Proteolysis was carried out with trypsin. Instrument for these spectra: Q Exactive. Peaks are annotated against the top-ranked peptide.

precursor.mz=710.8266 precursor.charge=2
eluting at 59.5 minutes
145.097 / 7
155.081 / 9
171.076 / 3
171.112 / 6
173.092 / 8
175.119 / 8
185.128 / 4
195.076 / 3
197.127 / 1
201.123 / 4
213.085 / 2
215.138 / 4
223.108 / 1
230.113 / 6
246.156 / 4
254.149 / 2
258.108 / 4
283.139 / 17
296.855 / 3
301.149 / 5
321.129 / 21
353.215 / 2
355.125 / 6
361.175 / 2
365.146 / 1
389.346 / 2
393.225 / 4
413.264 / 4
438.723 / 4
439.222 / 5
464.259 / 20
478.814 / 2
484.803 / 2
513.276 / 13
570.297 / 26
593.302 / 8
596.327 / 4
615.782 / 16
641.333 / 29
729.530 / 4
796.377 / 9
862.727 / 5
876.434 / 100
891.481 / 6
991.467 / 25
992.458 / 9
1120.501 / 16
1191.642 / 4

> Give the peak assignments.
175.12 y1 +R
246.16 y2 +A
393.23 y3 +F
464.26 y4 +A
593.30 y5 +Q(+0.98)
876.43 y7 +PW
438.72 y7 2+
991.47 y8 +D
1120.50 y9 +E
173.09 b2 +AT
301.15 b3 +Q
615.78 y10-H2O 2+
155.08 b2-H2O
283.14 b3-H2O
145.10 a2
213.09 internal-DP
230.11 internal-TQ
258.11 internal-QE

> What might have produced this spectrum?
{"ATQEDPWQ(+0.98)AFAR": 0.99}

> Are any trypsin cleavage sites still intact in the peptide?
The peptide contains none.

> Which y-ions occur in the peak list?
y1, y2, y3, y4, y5, y7, y8 and y9.